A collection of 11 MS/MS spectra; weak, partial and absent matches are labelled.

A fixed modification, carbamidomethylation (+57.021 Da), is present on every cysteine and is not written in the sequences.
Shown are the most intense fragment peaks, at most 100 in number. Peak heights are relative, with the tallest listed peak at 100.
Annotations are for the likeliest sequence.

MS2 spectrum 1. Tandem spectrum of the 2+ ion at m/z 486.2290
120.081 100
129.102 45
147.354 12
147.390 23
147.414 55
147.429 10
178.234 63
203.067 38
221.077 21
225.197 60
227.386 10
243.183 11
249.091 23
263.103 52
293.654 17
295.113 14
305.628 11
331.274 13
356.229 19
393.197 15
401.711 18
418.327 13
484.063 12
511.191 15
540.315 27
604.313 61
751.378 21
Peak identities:
120.081: immonium F
604.313: b5
203.067: y2-H2O
540.315: b5-CH4SO
751.378: b6
221.077: y2
356.229: b3
293.654: b5-H2O++
Proposed peptides:
  KNITM[Oxidation]FDS, probability 90%
PTMs: oxidation on M5; Formula: C41H66N10O15S; Monoisotopic mass: 970.4430 Da; Precursor error: +0.5 ppm; Explained intensity: 39%; Order taken from the database: K1-I3, T4-M5, D7-S8

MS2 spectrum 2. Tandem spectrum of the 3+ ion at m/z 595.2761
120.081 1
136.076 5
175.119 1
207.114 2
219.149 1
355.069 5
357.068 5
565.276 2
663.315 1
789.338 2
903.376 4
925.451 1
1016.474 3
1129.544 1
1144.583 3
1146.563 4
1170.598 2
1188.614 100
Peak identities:
136.076: immonium Y
903.376: y7
207.114: a2
565.276: y9++
789.338: y6
1129.544: y9
Proposed peptides:
  YAQEYLLNMENHMK, probability 90%
PTMs: none; Formula: C78H118N20O24S2; Monoisotopic mass: 1782.8069 Da; Precursor error: -0.3 ppm; Explained intensity: 11%; Order taken from the database: Y1-Y5, M9-K14

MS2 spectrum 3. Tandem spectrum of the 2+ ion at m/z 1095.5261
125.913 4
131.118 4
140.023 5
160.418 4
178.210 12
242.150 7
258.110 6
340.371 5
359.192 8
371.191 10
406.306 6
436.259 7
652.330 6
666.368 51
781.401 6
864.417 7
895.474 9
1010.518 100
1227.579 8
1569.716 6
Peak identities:
1010.518: y9
371.191: b3
359.192: y3
436.259: int(PPLQ)
242.150: b2
652.330: int(PPLQSE)
258.110: int(QE)
Proposed peptides:
  IQEYSTIESEPPLQSEPDK, probability 60%

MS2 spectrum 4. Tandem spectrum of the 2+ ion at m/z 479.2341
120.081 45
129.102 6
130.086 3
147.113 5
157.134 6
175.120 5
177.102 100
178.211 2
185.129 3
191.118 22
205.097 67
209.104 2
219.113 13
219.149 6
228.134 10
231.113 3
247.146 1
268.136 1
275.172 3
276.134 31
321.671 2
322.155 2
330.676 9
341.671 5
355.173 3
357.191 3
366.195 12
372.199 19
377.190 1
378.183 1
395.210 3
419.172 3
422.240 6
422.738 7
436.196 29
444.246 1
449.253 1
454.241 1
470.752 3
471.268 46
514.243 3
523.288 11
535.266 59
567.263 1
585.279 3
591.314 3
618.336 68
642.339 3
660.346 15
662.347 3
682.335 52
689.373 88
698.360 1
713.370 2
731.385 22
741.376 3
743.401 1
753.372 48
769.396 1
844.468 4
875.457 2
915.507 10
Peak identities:
177.102: a2
689.373: y6-CH4SO
618.336: y5-CH4SO
205.097: b2
535.266: y4
682.335: y5
753.372: y6
471.268: y4-CH4SO
120.081: immonium F
276.134: b3
436.196: y3
191.118: int(FA-CO)
372.199: y3-CH4SO
219.113: int(FA)
219.149: int(FV-CO)
175.120: y1
341.671: y5++
419.172: y3-NH3
322.155: y2
268.136: y4++
247.146: int(FV)
377.190: y6++
Proposed peptides:
  GFAFVNM[Oxidation]R, probability 99%
PTMs: oxidation on M7; Formula: C43H64N12O11S; Monoisotopic mass: 956.4538 Da; Precursor error: -0.2 ppm; Explained intensity: 80%; Order taken from the database: G1-F2

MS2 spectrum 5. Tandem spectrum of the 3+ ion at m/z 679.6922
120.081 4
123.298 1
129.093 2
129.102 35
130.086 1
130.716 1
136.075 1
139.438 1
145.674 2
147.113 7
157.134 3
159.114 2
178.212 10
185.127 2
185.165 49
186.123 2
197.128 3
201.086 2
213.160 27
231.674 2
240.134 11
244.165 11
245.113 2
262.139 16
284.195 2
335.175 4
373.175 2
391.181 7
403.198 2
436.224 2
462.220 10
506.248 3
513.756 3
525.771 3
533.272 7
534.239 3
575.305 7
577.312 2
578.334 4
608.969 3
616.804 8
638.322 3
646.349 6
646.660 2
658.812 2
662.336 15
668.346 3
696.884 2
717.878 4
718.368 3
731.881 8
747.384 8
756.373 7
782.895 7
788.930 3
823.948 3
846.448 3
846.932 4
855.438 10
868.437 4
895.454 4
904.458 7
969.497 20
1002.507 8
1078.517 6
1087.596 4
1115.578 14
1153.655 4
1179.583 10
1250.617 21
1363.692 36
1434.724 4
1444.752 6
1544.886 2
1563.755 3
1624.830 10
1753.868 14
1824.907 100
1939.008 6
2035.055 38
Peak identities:
1824.907: y16
185.165: a2
213.160: b2
969.497: y17++
262.139: y2
1753.868: y15
1624.830: y14
462.220: y4
747.384: y7
731.881: b13++
391.181: y3
904.458: y16-NH3++
575.305: y5
646.349: y6
1444.752: b13-H2O
868.437: y15-H2O++
823.948: b15++
638.322: b6-H2O
157.134: int(LA-CO)
284.195: b3
373.175: y3-H2O
201.086: int(AE)
577.312: y10++
185.127: int(LA)
245.113: y2-NH3
Proposed peptides:
  VLAENEIDRHLTAIAEKD, probability 99%
PTMs: none; Formula: C87H145N25O31; Monoisotopic mass: 2036.0538 Da; Precursor error: +0.5 ppm; Explained intensity: 47%; Organism: Trichoplusia ni; Order taken from the database: N5-D8, R9-L11, K17-D18

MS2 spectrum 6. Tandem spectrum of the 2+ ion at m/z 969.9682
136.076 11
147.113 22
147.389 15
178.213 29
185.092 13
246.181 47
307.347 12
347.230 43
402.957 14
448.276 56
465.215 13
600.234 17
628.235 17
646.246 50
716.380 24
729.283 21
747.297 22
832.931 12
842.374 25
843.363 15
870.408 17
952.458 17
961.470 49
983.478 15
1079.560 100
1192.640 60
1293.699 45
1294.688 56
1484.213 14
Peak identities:
1079.560: y10
1192.640: y11
448.276: y4
646.246: b5
961.470: parent-NH3++
246.181: y2
1293.699: y12
347.230: y3
842.374: b7-H2O
147.113: y1
747.297: b6
729.283: b6-H2O
628.235: b5-H2O
136.076: immonium Y
Proposed peptides:
  EESYHTISETSNITTVK, probability 90%
PTMs: none; Formula: C82H131N21O33; Monoisotopic mass: 1937.9218 Da; Precursor error: +0.0 ppm; Explained intensity: 67%; Organism: Trichoplusia ni; Order taken from the database: E1-H5, S8-I13

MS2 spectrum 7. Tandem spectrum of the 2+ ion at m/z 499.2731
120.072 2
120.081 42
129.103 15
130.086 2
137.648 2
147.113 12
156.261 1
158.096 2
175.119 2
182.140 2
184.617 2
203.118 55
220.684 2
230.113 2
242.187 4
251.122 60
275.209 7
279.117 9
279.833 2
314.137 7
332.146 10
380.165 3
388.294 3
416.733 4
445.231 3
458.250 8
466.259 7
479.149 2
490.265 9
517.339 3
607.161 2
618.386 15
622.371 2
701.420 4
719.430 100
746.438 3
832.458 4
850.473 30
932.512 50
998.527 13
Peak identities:
719.430: y6
251.122: a2
120.081: immonium F
850.473: y7
129.103: y1-H2O
618.386: y5
147.113: y1
332.146: int(TTE)
490.265: parent-H2O++
279.117: b2
275.209: y2
314.137: int(TTE-H2O)
242.187: int(LK)
832.458: y7-H2O
416.733: y7-H2O++
701.420: y6-H2O
388.294: y3
445.231: int(TTEL)
517.339: y4
380.165: b3
130.086: y1-NH3
Proposed peptides:
  FMTTELKK, probability 99%
PTMs: none; Formula: C45H76N10O13S; Monoisotopic mass: 996.5314 Da; Precursor error: +0.2 ppm; Explained intensity: 68%; Organism: Trichoplusia ni; Order taken from the database: none

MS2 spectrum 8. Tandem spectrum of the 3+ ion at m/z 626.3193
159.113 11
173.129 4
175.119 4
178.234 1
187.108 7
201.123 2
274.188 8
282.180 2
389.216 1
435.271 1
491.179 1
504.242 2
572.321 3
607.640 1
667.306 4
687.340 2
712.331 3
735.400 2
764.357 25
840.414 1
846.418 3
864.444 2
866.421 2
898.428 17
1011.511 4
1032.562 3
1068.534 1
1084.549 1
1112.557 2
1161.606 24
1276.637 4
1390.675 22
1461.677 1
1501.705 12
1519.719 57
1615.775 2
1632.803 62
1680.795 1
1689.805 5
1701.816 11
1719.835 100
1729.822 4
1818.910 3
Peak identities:
1161.606: y11
1276.637: y12
175.119: y1
687.340: y13++
1615.775: b15
Proposed peptides:
  LM[Oxidation]RSPDTAPLITSESSR, probability 90%
PTMs: oxidation on M2; Formula: C77H133N23O29S; Monoisotopic mass: 1875.9360 Da; Precursor error: +0.0 ppm; Explained intensity: 8%; Order taken from the database: L1-S4, T7-S15

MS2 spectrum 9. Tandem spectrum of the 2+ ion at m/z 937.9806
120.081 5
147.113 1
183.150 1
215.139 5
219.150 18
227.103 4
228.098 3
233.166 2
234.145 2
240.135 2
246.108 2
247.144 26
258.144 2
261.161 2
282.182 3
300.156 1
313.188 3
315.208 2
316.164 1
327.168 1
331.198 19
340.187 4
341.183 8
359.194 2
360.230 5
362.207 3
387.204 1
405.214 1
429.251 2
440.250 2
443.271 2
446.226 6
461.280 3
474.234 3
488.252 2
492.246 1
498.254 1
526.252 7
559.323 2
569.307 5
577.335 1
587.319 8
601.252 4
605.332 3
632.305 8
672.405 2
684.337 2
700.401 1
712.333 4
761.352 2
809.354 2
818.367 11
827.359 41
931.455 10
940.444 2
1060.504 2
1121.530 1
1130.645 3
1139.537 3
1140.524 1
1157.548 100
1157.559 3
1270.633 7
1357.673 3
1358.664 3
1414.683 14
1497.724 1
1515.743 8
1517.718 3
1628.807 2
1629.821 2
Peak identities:
1157.548: y10
247.144: b2
331.198: y3
219.150: a2
1414.683: y13
818.367: y7
931.455: y8
632.305: y5
1515.743: y14
587.319: b6-H2O
1270.633: y11
526.252: int(PELGE)
446.226: y4
120.081: immonium F
360.230: b3
215.139: int(IT)
340.187: int(IPE)
227.103: int(PE)
712.333: int(PELGEW)
228.098: int(TGS-H2O)
461.280: b4
1357.673: y12
1139.537: y10-H2O
313.188: y3-H2O
605.332: b6
362.207: int(FIT)
359.194: int(ITGS)
761.352: y6
261.161: int(FI)
233.166: int(FI-CO)
240.135: int(GSI-H2O)
1629.821: y15 M+1
258.144: int(GSI)
246.108: int(TGS)
443.271: b4-H2O
1628.807: y15
234.145: y2
1060.504: y9
700.401: b7-H2O
300.156: int(ELG)
1140.524: y10-NH3
1497.724: y14-H2O
147.113: y1
577.335: a6
Proposed peptides:
  VFITGSIPELGEWDPSK, probability 99%
PTMs: none; Formula: C87H131N19O27; Monoisotopic mass: 1873.9462 Da; Precursor error: +0.2 ppm; Explained intensity: 75%; Order taken from the database: V1-F2

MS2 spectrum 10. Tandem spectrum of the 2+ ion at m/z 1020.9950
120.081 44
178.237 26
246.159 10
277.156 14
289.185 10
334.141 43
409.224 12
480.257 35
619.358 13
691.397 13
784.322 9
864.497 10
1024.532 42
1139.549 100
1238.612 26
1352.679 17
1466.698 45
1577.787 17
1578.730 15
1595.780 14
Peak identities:
1139.549: y10
1466.698: y13
120.081: immonium F
334.141: b3
1024.532: y9
480.257: y4
1238.612: y11
1352.679: y12
409.224: y3
864.497: y8
246.159: y2
Proposed peptides:
  DAFLQNNVDCGTLIAYAR, probability 99%
PTMs: only the fixed ones; Formula: C88H137N25O29S; Monoisotopic mass: 2039.9735 Da; Precursor error: +1.0 ppm; Explained intensity: 75%; Organism: Trichoplusia ni; Order taken from the database: D1-F3, L4-Q5, G11-I14, A17-R18

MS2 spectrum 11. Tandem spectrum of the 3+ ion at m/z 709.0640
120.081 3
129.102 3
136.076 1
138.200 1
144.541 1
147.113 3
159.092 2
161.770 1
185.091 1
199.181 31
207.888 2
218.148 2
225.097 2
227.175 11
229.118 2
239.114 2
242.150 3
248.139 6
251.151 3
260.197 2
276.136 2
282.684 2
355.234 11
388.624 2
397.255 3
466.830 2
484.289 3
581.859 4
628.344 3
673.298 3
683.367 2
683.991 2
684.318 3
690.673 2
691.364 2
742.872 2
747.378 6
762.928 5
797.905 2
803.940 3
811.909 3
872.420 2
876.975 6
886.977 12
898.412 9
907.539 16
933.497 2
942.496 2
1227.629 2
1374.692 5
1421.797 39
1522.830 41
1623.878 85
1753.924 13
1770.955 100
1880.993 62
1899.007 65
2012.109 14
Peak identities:
1770.955: y17
1623.878: y16
1899.007: y18
1880.993: y18-H2O
1522.830: y15
1421.797: y14
199.181: a2
907.539: y9
2012.109: y19
1753.924: y17-NH3
227.175: b2
355.234: b3
876.975: y17-H2O++
248.139: int(QF-CO)
581.859: y11++
129.102: y1-H2O
251.151: int(HL)
242.150: int(LQ)
147.113: y1
803.940: y16-NH3++
397.255: y3
120.081: immonium F
484.289: y4
933.497: b18++
276.136: int(QF)
225.097: int(SH)
260.197: y2
Proposed peptides:
  LLQFTTGSDRVPVGGLSHLK, probability 99%
PTMs: none; Formula: C95H157N27O28; Monoisotopic mass: 2124.1691 Da; Precursor error: +0.5 ppm; Explained intensity: 86%; Organism: Trichoplusia ni; Order taken from the database: G7-D9, R10-V11, P12-L16

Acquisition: Organisms in this study: Spodoptera frugiperda and Trichoplusia ni. Enzymatic digestion was performed using trypsin. Multiply charged fragments may be listed at their singly charged m/z, since the data were charge-deconvoluted.